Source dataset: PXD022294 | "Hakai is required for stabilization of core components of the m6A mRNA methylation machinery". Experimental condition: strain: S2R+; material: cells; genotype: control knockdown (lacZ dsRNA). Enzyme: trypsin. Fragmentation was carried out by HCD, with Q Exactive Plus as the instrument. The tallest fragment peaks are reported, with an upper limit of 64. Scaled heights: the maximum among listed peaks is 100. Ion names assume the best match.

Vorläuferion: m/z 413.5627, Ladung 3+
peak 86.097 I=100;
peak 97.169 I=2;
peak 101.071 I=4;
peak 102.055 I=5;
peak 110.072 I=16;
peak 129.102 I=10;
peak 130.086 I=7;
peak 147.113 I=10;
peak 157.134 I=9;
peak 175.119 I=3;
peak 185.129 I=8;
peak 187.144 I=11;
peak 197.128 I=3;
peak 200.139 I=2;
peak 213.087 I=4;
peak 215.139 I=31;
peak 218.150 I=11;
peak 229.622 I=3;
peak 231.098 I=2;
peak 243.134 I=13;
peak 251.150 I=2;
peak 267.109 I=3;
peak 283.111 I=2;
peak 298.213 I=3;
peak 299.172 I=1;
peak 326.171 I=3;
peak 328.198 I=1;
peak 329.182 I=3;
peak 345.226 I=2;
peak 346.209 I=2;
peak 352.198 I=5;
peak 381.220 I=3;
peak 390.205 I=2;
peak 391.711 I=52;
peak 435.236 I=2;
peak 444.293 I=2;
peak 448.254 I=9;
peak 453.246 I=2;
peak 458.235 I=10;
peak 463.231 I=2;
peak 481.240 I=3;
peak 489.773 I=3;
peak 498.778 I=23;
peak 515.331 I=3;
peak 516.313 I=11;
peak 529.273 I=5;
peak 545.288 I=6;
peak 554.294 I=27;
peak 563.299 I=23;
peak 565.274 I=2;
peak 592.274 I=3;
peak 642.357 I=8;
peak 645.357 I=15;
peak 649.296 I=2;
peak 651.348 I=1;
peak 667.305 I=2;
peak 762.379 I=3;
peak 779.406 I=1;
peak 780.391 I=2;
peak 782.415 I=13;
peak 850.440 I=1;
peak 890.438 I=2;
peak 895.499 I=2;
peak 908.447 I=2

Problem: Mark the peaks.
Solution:
- 86.097: immonium L/I
- 391.711: y7(2+)
- 215.139: a2
- 554.294: y10-H2O(2+)
- 498.778: y9(2+)
- 563.299: y10(2+)
- 110.072: immonium H
- 645.357: y6
- 782.415: y7
- 243.134: b2
- 516.313: y5
- 218.150: y2
- 129.102: y1-H2O
- 147.113: y1
- 448.254: y8(2+)
- 130.086: y1-NH3
- 102.055: immonium E
- 352.198: internal TLH
- 101.071: immonium Q
- 213.087: internal ET-H2O
- 329.182: y3-NH3
- 489.773: y9-H2O(2+)
- 326.171: b3-H2O
- 267.109: internal HE
- 481.240: internal ETLH
- 762.379: b7-H2O
- 231.098: internal ET
- 895.499: y8
- 200.139: y2-H2O
- 251.150: internal LH
- 780.391: b7
- 346.209: y3
- 299.172: y8(3+)
- 328.198: y3-H2O

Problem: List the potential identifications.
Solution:
- LETLHEGIQAK, 0.99
Another precursor seems to contribute: ALLAPADR, charge 2, m/z 413.74; its peaks: y1 175.119, b2 185.129, b3 298.213, y4 458.235, y5 529.273, y6 642.357